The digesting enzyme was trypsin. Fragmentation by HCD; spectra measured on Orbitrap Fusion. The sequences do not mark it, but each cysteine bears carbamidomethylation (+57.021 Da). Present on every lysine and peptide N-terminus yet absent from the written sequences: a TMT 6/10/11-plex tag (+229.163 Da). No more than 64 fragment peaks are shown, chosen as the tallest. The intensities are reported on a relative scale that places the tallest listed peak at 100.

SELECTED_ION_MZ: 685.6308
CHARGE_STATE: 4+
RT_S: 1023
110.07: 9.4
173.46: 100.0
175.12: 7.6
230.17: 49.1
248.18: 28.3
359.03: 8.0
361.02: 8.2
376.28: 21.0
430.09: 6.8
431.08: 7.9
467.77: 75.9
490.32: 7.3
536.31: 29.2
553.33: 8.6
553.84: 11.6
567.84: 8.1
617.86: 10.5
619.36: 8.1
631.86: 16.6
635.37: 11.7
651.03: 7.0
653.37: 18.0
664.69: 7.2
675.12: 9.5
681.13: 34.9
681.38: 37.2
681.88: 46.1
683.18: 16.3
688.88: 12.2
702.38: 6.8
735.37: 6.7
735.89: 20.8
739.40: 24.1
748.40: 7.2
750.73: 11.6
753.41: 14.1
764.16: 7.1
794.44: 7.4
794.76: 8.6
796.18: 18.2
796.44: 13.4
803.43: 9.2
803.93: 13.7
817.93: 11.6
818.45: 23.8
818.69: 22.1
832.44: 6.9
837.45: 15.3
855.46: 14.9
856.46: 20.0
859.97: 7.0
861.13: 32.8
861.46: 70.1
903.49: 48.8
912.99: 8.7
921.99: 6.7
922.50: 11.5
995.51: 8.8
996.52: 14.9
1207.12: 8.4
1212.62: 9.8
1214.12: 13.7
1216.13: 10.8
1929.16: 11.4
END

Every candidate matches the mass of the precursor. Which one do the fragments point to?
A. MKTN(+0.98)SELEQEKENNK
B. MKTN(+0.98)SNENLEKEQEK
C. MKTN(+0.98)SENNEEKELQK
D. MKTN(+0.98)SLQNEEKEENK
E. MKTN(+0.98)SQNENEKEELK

The answer is D. Number of matched b and y ions: 6 for A, 4 for B, 4 for C, 17 for D and 4 for E.

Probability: 95%
Assigned peaks:
whole tag	230.17
y1+	376.28
b4++	467.77
y2+	490.32
y5++	553.33
y5++ iso1	553.84
b6++	567.84
y6++	617.86
y3+	619.36
b7++	631.86
precursor-H2O++++	681.13
precursor-NH3++++	681.38
b8++	688.88
y8++	739.40
y4+	748.40
b13+++	750.73
b9++	753.41
y9++	803.43
y9++ iso1	803.93
b10++	817.93
y10++	859.97
y11++	903.49